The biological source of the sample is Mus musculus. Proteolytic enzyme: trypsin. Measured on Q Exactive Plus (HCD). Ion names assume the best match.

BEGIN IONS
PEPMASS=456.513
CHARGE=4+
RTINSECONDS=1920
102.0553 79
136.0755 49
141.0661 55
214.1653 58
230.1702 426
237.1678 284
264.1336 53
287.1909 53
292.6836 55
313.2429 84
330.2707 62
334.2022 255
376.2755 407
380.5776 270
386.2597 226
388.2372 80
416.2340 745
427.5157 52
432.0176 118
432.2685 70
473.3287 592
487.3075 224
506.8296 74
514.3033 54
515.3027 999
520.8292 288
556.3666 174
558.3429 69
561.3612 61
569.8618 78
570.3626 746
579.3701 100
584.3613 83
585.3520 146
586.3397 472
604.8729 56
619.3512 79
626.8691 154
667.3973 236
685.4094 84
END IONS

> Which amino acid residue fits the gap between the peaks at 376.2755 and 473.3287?
With a residue mass of 97.0528, proline (P) matches the gap of 97.0532.

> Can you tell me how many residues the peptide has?
Number of residues: 10.

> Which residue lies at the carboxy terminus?
That is lysine (K).

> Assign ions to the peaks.
376.2755 y1
473.3287 y2
237.1678 y2(2+)
619.3512 y6(2+)
287.1909 b1
416.2340 b2
515.3027 b3
586.3397 b4
520.8292 b6(2+)
585.3520 b7(2+)
556.3666 y3-H3PO4
685.4094 y4-H3PO4
570.3626 y6-H3PO4(2+)
626.8691 b8-H3PO4(2+)
388.2372 a2
487.3075 a3
558.3429 a4
432.0176 precursor-H3PO4(4+)
584.3613 internal-PK[TMT6plex]E
102.0553 Imm-E
230.1702 cleaved tag
432.2685 precursor-H3PO4(4+)+i

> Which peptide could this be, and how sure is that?
[TMT6plex]-GEVAPK[TMT6plex]ET[Phospho]PK[TMT6plex] (0.99)

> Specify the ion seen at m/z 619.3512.
The peak at m/z 619.3512 comes from y6(2+), that is, the last 6 residues (PKETPK), charge 2+.

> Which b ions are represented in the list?
b1, b2, b3, b4, b6 and b7.